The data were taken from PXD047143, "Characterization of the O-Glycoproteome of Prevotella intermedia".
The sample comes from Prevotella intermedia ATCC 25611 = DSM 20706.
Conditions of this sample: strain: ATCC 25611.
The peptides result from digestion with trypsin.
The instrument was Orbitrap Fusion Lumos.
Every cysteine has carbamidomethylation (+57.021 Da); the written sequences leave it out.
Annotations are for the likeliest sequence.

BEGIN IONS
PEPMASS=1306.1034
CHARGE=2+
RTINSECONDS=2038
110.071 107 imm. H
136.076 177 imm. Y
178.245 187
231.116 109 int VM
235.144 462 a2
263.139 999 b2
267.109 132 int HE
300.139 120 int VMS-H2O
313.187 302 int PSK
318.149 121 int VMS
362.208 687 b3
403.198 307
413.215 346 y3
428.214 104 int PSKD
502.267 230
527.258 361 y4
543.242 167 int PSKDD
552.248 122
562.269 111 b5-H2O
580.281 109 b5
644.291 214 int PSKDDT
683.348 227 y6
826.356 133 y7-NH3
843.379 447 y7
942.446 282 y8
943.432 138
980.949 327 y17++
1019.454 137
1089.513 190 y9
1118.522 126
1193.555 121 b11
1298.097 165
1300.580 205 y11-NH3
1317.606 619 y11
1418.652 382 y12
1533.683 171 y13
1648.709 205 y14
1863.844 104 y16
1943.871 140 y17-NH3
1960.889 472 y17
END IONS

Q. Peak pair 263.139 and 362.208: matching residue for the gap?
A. Between the peaks lies a gap of 99.069, matching valine (V), for which the residue mass is 99.068.

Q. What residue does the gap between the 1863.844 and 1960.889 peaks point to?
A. Subtraction gives 97.045, which matches the residue mass of proline (P) (97.053).

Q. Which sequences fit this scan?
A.
1) YVVMSAPSKDDTPMFVCGVNHEK (confident, 99%)

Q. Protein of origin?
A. Glyceraldehyde-3-phosphate dehydrogenase (gap, A0A0S3UIF6), residues 120 to 142; the same sequence is also encoded elsewhere (other genes: 1).